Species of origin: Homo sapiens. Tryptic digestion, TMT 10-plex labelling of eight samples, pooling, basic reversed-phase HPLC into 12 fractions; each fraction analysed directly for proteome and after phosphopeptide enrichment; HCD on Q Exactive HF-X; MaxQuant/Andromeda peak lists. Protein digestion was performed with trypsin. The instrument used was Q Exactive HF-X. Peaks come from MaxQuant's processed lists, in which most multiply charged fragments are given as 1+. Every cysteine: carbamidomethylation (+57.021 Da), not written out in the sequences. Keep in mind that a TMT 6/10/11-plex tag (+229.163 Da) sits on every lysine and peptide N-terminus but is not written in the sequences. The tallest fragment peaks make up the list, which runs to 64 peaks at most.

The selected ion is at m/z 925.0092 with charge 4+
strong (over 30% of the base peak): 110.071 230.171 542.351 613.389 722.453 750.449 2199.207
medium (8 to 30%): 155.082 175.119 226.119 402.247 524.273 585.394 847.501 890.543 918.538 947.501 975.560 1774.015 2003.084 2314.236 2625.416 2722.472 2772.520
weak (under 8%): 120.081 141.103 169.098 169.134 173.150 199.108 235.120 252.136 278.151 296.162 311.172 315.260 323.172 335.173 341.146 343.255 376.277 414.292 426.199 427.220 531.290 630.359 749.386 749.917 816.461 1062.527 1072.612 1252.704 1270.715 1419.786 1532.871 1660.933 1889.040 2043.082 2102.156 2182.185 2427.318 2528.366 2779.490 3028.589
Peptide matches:
#1 LAQAHPAGPPTLDPVNDLQLKDMSVVEGGLR: 99%
Elemental formula: C157[13C]8H272N42[15N]2O49S
Error: +0.1 ppm
Matched intensity: 94%
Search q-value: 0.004
From protein: Superkiller complex protein 2 (SKIC2, Q15477)
Location: 971-1001
Species: Homo sapiens
Precursor neutral mass: 3696.008 Da
Order taken from the database: S24-V25, G28-L30
Explained peaks: 110.071: imm. H, 141.103: PA-28 internal, 155.082: GP internal, 169.098: PA internal, 175.119: y1, 199.108: PT internal, 226.119: PAG internal, 230.171: cleaved tag, 235.120: HP internal, 252.136: GPP internal, 278.151: PPT-18 internal, 296.162: PPT internal, 311.172: PVN internal, 315.260: a1, 323.172: PAGP internal, 343.255: b1, 402.247: y4, 414.292: b2, 426.199: DPVN internal, 427.220: PTLD internal, 524.273: PPTLD internal, 531.290: y5, 542.351: b3, 585.394: a4, 613.389: b4, 630.359: y6, 722.453: a5, 749.917: b13^2, 750.449: b5, 816.461: y8, 847.501: b6, 890.543: a7, 918.538: b7, 947.501: y9, 975.560: b8, 1062.527: y10, 1072.612: b9, 1252.704: b11-18, 1270.715: b11, 1419.786: y11, 1532.871: y12, 1660.933: y13, 1774.015: y14, 1889.040: y15, 2003.084: y16, 2102.156: y17, 2182.185: y18-17, 2199.207: y18, 2314.236: y19, 2427.318: y20, 2528.366: y21, 2625.416: y22, 2722.472: y23, 2779.490: y24